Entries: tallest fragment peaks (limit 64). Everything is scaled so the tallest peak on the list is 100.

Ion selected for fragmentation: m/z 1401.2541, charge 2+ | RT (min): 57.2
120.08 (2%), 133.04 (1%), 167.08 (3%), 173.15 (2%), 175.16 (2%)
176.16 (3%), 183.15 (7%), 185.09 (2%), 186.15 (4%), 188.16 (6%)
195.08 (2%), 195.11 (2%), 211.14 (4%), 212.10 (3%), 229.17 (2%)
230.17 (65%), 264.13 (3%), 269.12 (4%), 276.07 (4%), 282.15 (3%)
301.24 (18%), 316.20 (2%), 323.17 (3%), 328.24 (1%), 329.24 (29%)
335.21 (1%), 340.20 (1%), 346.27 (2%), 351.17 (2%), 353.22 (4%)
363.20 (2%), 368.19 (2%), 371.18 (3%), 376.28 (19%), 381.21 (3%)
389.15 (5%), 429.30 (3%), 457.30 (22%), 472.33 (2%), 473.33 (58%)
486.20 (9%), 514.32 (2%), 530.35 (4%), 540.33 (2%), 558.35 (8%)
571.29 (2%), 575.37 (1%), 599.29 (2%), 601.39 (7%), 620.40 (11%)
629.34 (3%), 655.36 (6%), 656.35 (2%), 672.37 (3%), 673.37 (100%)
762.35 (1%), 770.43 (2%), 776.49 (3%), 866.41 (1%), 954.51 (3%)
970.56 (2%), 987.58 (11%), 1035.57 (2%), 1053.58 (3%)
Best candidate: (tmt)-VQTDPPSVPIC(cam)DLYPNGVFPK(tmt) (prob. 0.99)
Modified residues: a TMT 6/10/11-plex tag on the N-terminus, carbamidomethylation on C11 and a TMT 6/10/11-plex tag on K21 | Calculated mass: 2800.4875 Da | Mass error: +2.2 ppm | Matched intensity: 88% | Bonds covered: 12 of 20 | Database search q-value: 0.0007 | From protein: Methionine aminopeptidase 2 (Metap2, O08663) | Location: 111-131 | Measured neutral mass: 2800.494 Da | Order not fixed by the main ion series: P6-S7, P9-Y14, P15-N16, G17-V18
Labelled peaks:
mz,ion
673.37,b4
230.17,cleaved tag
473.33,y2
329.24,b1
457.30,b2
376.28,y1
301.24,a1
987.58,y7
620.40,y3
486.20,internal PIC(cam)D
558.35,b3
183.15,internal PI-CO
655.36,b4-H2O
389.15,internal IC(cam)D
269.12,internal PNG
530.35,a3
276.07,internal C(cam)D
211.14,internal PI
381.21,internal PPSV
954.51,b7
212.10,internal PN
429.30,a2
282.15,internal PPS
371.18,internal PIC(cam)
264.13,internal PPS-H2O
167.08,internal PS-H2O
1053.58,b8
776.49,y5
195.11,internal PP
599.29,internal PIC(cam)DL
120.08,immonium F
185.09,internal PS
368.19,internal PNGV
970.56,y7-NH3
540.33,b3-H2O
770.43,b5
1035.57,b8-H2O
762.35,internal PIC(cam)DLY
133.04,immonium C(cam)

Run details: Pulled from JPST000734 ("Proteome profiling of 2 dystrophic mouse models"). Biological source: Mus musculus. Sample conditions: strain: C57BL/6 background; material: tibialis anterior muscle; health: mixed: healthy and Duchenne muscular dystrophy models; multiplexed genotypes: wild type, mdx, mdx52 (3 mice each); fraction: IEF fraction 29. Peptides were produced with trypsin as the protease. Which instrument and fragmentation? Q Exactive and HCD.